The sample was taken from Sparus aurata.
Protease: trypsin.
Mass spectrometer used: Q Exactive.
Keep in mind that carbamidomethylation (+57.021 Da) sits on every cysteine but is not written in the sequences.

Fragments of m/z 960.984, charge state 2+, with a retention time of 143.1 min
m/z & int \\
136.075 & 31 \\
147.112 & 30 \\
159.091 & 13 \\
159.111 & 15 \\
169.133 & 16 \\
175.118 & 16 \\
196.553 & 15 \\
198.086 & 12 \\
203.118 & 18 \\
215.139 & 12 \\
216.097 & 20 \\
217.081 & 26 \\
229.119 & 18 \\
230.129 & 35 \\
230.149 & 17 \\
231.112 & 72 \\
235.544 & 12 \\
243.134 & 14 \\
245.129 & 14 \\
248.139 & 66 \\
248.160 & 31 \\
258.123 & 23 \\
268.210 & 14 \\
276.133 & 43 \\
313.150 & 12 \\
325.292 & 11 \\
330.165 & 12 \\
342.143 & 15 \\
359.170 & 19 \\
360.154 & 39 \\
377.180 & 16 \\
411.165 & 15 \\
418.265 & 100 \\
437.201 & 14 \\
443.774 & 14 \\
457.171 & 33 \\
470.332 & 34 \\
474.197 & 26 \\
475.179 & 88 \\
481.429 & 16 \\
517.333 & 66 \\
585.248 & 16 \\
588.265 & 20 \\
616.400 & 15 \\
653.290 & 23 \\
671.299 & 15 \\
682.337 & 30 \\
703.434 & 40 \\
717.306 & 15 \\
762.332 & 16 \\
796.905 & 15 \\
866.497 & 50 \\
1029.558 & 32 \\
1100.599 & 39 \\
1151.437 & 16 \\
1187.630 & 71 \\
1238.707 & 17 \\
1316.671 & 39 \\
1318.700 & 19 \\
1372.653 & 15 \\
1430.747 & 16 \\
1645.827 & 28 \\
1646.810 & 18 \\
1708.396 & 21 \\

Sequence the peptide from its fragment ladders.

Precursor (2+) at m/z 960.984: neutral mass 1919.953 Da.

y ladder as read from the C-terminus, with water plus a proton (19.018) as the base:
y1 147.112: +128.094 = K
y2 248.160: +101.048 = T
y4 418.265: +170.105 = perhaps A + V, or G + L/I (order unknown)
y5 517.333: +99.068 = V
y6 616.400: +99.067 = V
y7 703.434: +87.034 = S
y8 866.497: +163.063 = Y
y9 1029.558: +163.061 = Y
y10 1100.599: +71.041 = A
y11 1187.630: +87.031 = S
y12 1316.671: +129.041 = E
y(n) 1645.827: +329.156 = unidentified residues
MH+ - last y ion: 275.13 = perhaps F + Q, or K + M(+15.99) (order unknown)

The b-ion series, read from the N-terminus, with a start of 1.007 (one proton):
b2 276.133: +275.126 = perhaps F + Q, or K + M(+15.99) (order unknown)
b3 377.180: +101.047 = T

Between the cleavages of b 377.180 and y 1316.671, by the precursor mass: 228.12 = perhaps D + L/I, or E + V (order unknown)

Combined: [gap 275.126]T[gap 228.12]ESAYYSVV[gap 170.105]TK. These steps give only the mass of each gap.

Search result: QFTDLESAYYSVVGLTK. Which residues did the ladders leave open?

275.126 Da is QF, whose residues add up to 275.127.
228.12 Da is DL, whose residues add up to 228.111.
170.105 Da is GL, whose residues add up to 170.106.
Total: 1919.952 Da calculated, 1919.953 Da from the precursor.

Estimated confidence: 0.99
Explained peaks: y1 147.11, y2 248.16, y4 418.27, y5 517.33, y6 616.40, y7 703.43, y8 866.50, y9 1029.56, y10 1100.60, y11 1187.63, y12 1316.67, y15 1645.83, b2 276.13, b3 377.18, y2-H2O 230.15, b2-H2O 258.12, b3-H2O 359.17, b3-NH3 360.15, b4-H2O 474.20, b4-NH3 475.18, b5-NH3 588.27, b6-NH3 717.31, a2 248.14, internal-LT 215.14, internal-TD 217.08, internal-DL 229.12, internal-LE 243.13, internal-TDL 330.17, immonium Y 136.08